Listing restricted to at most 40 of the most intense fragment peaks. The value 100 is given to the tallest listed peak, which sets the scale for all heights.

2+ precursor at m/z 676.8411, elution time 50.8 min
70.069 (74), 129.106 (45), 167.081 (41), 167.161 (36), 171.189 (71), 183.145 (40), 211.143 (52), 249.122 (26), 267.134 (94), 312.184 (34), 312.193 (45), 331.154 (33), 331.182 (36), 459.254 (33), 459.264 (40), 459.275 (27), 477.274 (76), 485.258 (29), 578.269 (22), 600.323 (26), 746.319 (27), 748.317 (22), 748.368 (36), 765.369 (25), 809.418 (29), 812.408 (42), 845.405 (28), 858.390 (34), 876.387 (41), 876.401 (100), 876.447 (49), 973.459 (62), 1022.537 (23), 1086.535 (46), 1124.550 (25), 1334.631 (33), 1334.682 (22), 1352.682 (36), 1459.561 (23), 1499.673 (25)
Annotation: y2 = 267.134, y4 = 477.274, b6 = 748.368, b7 = 876.401, b8 = 973.459, b9 = 1086.535, y2-H2O = 249.122, y4-H2O = 459.264, b7-CH4SO = 812.408, b7-H2O = 858.390, b9-CH4SO = 1022.537, parent = 1352.682, int. PLT = 312.193
Candidates:
* M[+15.9949]ETKELQPLTF: 0.90
Chemical formula: C60H97N13O20S; Calculated mass: 1351.6694 Da; Mass error: -1.3 ppm; Share of listed intensity explained: 41%; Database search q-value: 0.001; Organism: Homo sapiens; Observed mass: 1351.668 Da; Residues the ladder does not order: M1-L6, T10-F11

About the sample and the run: Sample origin: Homo sapiens. The study asks whether the peptide-editing chaperone tapasin focuses the MHC class I peptide repertoire toward high-affinity ligands. MHC class I peptides were eluted from 721.220 cells engineered to express tapasin and one of three closely related allomorphs: HLA-B*44:02 (tapasin dependent), HLA-B*44:05 (tapasin independent) or HLA-B*44:05 W147A (tapasin dependent). The peptides of each line were fractionated into pools and analysed by mass spectrometry. Experimental condition: strain: LCL 721.220; material: B-lymphoblast cell line; genotype: HLA-B*44:05 W147A mutant with tapasin; extract: MHC class I immunoaffinity purified peptides, acid eluted; fraction: 3. Protease: none. Measured on TripleTOF 5600.